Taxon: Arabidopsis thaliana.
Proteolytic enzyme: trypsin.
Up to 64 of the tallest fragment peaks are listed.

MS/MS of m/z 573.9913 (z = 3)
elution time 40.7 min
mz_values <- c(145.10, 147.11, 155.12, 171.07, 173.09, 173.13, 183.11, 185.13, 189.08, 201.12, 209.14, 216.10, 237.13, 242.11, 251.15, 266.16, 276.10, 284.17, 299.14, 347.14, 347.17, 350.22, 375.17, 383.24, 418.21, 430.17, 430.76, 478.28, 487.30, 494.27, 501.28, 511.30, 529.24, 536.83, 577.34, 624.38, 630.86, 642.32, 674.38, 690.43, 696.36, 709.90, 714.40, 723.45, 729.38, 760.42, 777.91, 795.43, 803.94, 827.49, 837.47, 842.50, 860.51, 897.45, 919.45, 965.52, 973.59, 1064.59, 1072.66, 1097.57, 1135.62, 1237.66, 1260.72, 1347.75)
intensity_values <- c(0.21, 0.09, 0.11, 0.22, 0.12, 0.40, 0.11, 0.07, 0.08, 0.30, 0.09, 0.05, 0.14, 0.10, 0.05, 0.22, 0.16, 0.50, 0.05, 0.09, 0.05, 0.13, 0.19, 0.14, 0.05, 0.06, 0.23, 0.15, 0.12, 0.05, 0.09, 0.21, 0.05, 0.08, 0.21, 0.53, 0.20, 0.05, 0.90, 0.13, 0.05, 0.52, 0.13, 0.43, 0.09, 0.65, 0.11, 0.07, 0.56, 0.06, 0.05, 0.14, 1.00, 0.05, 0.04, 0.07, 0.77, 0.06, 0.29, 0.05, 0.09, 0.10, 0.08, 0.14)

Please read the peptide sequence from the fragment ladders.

The neutral mass of the precursor (m/z 573.9913, 3+) is 1718.952 Da.

Here is the y series, read from the C-terminus and starting from water plus a proton (19.018):
y1 147.11: +128.09 = K
y2 284.17: +137.06 = H
y3 383.24: +99.07 = V
y4 511.30: +128.06 = Q
y5 624.38: +113.08 = L/I
y6 723.45: +99.07 = V
y7 860.51: +137.06 = H
y8 973.59: +113.08 = L/I
y9 1072.66: +99.07 = V
y11 1260.72: +188.06 = maybe G + M, or S + T; order not shown
y12 1347.75: +87.03 = S
Spacing between the final y ion and MH+: 372.21 = an unassigned stretch

Partial sequence: (372.21 Da)S(188.06 Da)VLHVLQVHK. Leu and Ile weigh the same, so both are written L.

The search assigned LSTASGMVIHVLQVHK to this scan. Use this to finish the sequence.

372.21 Da is LSTA, whose residues add up to 372.201.
188.06 Da is GM, whose residues add up to 188.062.
Calculated mass 1718.950 Da; observed 1718.952 Da.

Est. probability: 99%
Annotation: y(7) 860.51 | y(12)^2 674.38 | y(8) 973.59 | y(14)^2 760.42 | y(15)^2 803.94 | y(5) 624.38 | y(13)^2 709.90 | y(2) 284.17 | y(6) 723.45 | a(2) 173.13 | b(2) 201.12 | y(9) 1072.66 | y(7)^2 430.76 | y(2)-H2O 266.16 | y(4) 511.30 | int TA-CO 145.10 | y(11)^2 630.86 | int SGMV 375.17 | int SGM 276.10 | int HVLQ 478.28 | y(12) 1347.75 | int HV 237.13 | y(3) 383.24 | int VIH 350.22 | y(8)^2 487.30 | int TA 173.09 | b(2)-H2O 183.11 | y(1) 147.11 | int ASGM 347.14 | int HV-CO 209.14 | y(9)^2 536.83 | y(11) 1260.72 | y(15)-NH3^2 795.43 | int ASG 216.10 | y(4)-NH3 494.27 | int IH 251.15